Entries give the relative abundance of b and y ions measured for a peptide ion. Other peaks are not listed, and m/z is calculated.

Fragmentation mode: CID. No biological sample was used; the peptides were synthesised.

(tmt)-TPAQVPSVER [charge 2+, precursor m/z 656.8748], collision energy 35
304.162[2](y2) 331.218[30](b1) 491.769[2](y9^2) 499.308[3](b3) 587.315[19](y5)
627.366[16](b4) 686.383[5](y6) 726.435[29](b5) 814.442[4](y7) 885.479[4](y8)
910.520[2](b7) 982.532[100](y9) 1009.588[3](b8) 1138.631[11](b9)

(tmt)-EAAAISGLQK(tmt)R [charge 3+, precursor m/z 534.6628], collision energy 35
175.119[50](y1) 266.692[3](y2^2) 330.721[3](y3^2) 359.213[22](b1) 387.263[9](y4^2)
415.774[10](y5^2) 430.250[14](b2) 459.290[14](y6^2) 501.287[21](b3) 515.832[50](y7^2)
551.351[18](y8^2) 572.324[73](b4) 586.869[37](y9^2) 622.388[86](y10^2) 660.435[9](y3)
685.408[33](b5) 714.435[100](b10^2) 772.440[15](b6) 773.519[4](y4) 829.462[26](b7)
830.541[16](y5) 917.573[11](y6) 942.546[7](b8) 1030.657[4](y7) 1070.604[3](b9)
1101.694[2](y8) 1172.731[1](y9)

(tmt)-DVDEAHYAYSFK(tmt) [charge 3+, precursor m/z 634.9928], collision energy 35
345.197[1](b1) 376.276[16](y1) 444.266[1](b2) 448.719[100](b6^2) 504.274[2](y6^2)
523.344[26](y2) 530.251[53](b7^2) 559.292[19](b3) 565.769[66](b8^2) 572.803[6](y7^2)
608.322[19](y8^2) 610.376[50](y3) 647.301[23](b9^2) 672.843[7](y9^2) 688.335[20](b4)
690.817[9](b10^2) 730.356[1](y10^2) 759.372[43](b5) 764.351[3](b11^2) 773.440[58](y4)
779.891[2](y11^2) 844.477[45](y5) 896.431[9](b6) 1007.540[19](y6)

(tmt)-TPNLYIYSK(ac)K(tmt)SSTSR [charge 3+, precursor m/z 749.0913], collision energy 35
262.151[1](y2) 331.218[9](b1) 363.199[1](y3) 450.231[2](y4) 532.817[1](y7^2)
537.263[7](y5) 542.314[5](b3) 576.333[3](y8^2) 655.398[10](b4) 657.864[9](y9^2)
676.377[2](b9^2) 714.406[8](y10^2) 795.938[8](y11^2) 818.461[12](b5) 852.480[3](y12^2)
855.006[9](b10^2) 894.521[5](y6) 898.522[5](b11^2) 909.502[5](y13^2) 931.545[9](b6)
942.038[4](b12^2) 958.028[100](y14^2) 992.561[4](b13^2) 1036.077[15](b14^2) 1064.626[2](y7)
1094.608[3](b7) 1151.658[5](y8) 1181.640[1](b8) 1314.721[6](y9) 1427.806[1](y10)

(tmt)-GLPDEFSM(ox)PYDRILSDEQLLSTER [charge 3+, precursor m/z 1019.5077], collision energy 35
400.276[10](b2) 612.355[30](b4) 741.398[10](b5) 780.423[100](y13^2) 846.468[10](y7)
967.995[10](y16^2) 975.511[70](y8) 983.993[20](b15^2) 1041.512[40](y17^2) 1158.562[10](y19^2)
1223.084[40](y20^2) 1283.141[10](b20^2) 1329.124[40](y22^2) 1497.677[20](b11)

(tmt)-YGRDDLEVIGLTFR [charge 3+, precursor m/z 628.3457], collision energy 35
303.682[3](b3^2) 361.195[13](b4^2) 393.234[1](b1) 418.709[96](b5^2) 423.235[2](y3)
450.255[1](b2) 467.771[2](y8^2) 475.251[6](b6^2) 536.319[3](y4) 539.772[26](b7^2)
589.306[17](b8^2) 593.341[100](y5) 645.848[9](b9^2) 674.359[7](b10^2) 706.425[12](y6)
717.391[4](y12^2) 730.901[9](b11^2) 745.902[1](y13^2) 781.425[8](b12^2) 805.493[10](y7)
854.959[6](b13^2) 934.536[5](y8) 1047.620[23](y9) 1162.647[2](y10)

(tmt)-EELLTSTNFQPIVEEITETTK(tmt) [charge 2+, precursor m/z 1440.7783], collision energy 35
477.323[4](y2) 488.255[17](b2) 578.371[14](y3) 601.339[26](b3) 707.414[6](y4)
714.424[32](b4) 808.461[20](y5) 815.471[26](b5) 902.503[8](b6) 921.545[12](y6)
1003.551[4](b7) 1033.546[1](y16^2) 1050.588[15](y7) 1084.070[1](y17^2) 1117.594[22](b8)
1179.631[26](y8) 1197.154[1](y19^2) 1264.662[32](b9) 1278.699[18](y9) 1391.783[8](y10)
1392.721[88](b10) 1488.836[100](y11) 1489.774[46](b11) 1602.858[10](b12) 1616.894[18](y12)
1701.926[7](b13) 1763.963[15](y13) 1830.969[5](b14) 1878.006[14](y14) 1960.011[4](b15)
1979.053[14](y15)